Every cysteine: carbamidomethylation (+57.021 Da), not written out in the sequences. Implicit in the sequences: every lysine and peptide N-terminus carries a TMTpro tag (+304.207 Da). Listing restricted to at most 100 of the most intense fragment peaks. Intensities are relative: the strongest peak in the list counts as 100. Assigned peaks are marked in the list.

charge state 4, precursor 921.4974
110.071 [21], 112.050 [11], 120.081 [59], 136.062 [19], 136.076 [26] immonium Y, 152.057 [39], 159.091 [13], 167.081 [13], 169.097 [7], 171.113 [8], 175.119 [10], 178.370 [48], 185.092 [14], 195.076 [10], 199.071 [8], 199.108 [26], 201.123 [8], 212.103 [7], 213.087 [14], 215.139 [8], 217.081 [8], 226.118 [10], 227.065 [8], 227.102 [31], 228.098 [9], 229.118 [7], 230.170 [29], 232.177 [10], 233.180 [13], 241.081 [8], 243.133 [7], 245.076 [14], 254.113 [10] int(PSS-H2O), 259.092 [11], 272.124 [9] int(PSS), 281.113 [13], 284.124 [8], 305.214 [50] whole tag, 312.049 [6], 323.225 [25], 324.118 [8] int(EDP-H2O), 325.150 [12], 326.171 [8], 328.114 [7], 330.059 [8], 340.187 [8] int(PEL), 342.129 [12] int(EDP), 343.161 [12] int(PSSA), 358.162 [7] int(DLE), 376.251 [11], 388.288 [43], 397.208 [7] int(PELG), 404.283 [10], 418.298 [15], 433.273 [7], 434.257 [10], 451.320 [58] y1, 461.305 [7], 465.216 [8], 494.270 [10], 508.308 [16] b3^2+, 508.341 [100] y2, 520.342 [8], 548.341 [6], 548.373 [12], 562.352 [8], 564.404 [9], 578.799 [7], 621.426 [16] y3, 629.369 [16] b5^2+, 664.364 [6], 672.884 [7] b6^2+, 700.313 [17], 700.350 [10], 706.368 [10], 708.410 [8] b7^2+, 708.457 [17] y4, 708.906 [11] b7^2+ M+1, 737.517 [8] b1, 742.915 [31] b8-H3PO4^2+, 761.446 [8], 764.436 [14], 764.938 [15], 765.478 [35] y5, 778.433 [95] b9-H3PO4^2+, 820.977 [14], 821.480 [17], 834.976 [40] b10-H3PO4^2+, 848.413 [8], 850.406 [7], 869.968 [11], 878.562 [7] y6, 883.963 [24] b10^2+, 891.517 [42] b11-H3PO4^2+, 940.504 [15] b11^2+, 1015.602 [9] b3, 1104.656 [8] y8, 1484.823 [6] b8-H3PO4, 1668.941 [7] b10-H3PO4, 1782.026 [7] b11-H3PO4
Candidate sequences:
  KYDLESAS[+79.9663]AILPSSALEDPELGSLGK (strong)
Formula: C142[13C]21H268N31[15N]6O55P
Calculated monoisotopic mass: 3681.9576 Da
Precursor mass error: +0.8 ppm
Bonds covered: 14 of 25
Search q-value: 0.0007
Protein's organism: Mus musculus

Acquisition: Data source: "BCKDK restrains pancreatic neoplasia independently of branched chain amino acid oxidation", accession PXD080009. Taxonomy: Mus musculus. Protein cleavage by trypsin. Setup: Orbitrap Fusion Lumos, HCD.